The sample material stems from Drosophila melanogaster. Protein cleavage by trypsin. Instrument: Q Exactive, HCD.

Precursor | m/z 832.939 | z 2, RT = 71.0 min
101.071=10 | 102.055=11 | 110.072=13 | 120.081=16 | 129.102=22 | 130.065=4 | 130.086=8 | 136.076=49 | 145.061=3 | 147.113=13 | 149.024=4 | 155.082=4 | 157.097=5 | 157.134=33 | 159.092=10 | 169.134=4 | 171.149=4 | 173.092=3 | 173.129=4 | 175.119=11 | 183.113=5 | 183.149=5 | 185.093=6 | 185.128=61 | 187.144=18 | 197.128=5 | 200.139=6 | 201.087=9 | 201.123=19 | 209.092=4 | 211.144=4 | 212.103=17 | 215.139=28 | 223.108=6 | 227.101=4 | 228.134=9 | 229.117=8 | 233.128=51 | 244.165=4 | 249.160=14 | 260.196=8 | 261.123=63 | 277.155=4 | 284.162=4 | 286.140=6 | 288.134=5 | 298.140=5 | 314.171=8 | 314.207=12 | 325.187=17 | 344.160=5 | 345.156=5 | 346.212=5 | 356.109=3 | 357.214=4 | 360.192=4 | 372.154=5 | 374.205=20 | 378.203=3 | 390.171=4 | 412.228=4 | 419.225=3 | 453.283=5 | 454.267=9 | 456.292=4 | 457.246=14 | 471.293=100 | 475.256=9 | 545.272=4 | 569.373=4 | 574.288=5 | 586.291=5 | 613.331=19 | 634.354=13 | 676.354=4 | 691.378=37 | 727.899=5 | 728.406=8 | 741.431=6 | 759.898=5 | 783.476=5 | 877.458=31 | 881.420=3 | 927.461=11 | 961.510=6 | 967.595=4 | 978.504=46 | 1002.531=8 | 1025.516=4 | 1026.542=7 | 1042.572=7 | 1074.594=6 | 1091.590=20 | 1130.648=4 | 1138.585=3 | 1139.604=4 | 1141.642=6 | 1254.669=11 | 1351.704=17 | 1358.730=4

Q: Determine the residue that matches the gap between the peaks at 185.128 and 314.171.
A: That is a gap of 129.043, so it matches glutamate (E) (residue mass 129.043).

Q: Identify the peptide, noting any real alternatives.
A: IAEPYITWGYPNLK (almost certain, 99%)

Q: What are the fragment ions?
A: 471.293 -> y4 | 261.123 -> internal-PY | 185.128 -> b2 | 233.128 -> internal-PY-CO | 136.076 -> imm Y | 978.504 -> y8 | 691.378 -> y6 | 157.134 -> a2 | 877.458 -> y7 | 215.139 -> internal-IT | 129.102 -> y1-H2O | 374.205 -> internal-PYI | 1091.590 -> y9 | 187.144 -> internal-IT-CO | 325.187 -> internal-PNL | 212.103 -> internal-PN | 1351.704 -> y11 | 249.160 -> internal-YI-CO | 634.354 -> y5 | 147.113 -> y1 | 102.055 -> imm E | 159.092 -> imm W | 454.267 -> y4-NH3 | 201.087 -> internal-AE | 475.256 -> internal-PYIT | 228.134 -> internal-NL | 130.086 -> y1-NH3 | 260.196 -> y2 | 314.171 -> b3 | 200.139 -> internal-NL-CO | 298.140 -> internal-AEP | 345.156 -> internal-TWG | 288.134 -> internal-TW | 197.128 -> internal-IT-H2O | 453.283 -> y4-H2O | 574.288 -> b5 | 227.101 -> internal-EP | 357.214 -> y3-NH3 | 676.354 -> y11++ | 209.092 -> internal-EP-H2O | 360.192 -> internal-YIT-H2O | 277.155 -> internal-YI | 378.203 -> internal-YIT | 173.092 -> internal-AE-CO

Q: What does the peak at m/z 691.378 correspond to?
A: m/z 691.378 is due to y6, that is, the last 6 residues (GYPNLK), charge 1+.

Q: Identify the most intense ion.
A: The ion at m/z 471.293 is y4, corresponding to the last 4 residues (PNLK), charge 1+.